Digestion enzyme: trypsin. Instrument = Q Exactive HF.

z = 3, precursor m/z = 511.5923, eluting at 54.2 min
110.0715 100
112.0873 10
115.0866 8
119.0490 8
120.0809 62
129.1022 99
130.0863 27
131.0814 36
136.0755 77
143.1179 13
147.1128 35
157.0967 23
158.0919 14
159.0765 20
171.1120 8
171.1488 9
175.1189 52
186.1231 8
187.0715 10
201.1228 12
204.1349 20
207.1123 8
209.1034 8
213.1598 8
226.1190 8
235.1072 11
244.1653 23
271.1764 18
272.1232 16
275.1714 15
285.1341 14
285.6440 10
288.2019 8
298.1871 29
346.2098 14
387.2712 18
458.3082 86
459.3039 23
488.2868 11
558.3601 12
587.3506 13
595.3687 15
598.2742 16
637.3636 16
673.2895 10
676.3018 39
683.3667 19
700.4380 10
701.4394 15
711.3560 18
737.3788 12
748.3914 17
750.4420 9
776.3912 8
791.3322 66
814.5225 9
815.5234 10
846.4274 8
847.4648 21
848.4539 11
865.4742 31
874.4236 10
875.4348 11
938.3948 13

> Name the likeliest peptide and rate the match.
DFRDAADFHAVLR
Confidence in the match: 99%

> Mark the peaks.
175.1189 y1; 288.2019 y2; 387.2712 y3; 458.3082 y4; 595.3687 y5; 298.1871 y5++; 676.3018 b6; 791.3322 b7; 938.3948 b8; 158.0919 y1-NH3; 271.1764 y2-NH3; 235.1072 a2; 110.0715 Imm-H; 112.0873 Imm-R-NH3; 120.0809 Imm-F

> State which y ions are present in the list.
y1, y2, y3, y4 and y5.

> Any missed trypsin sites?
n = 1; after R3.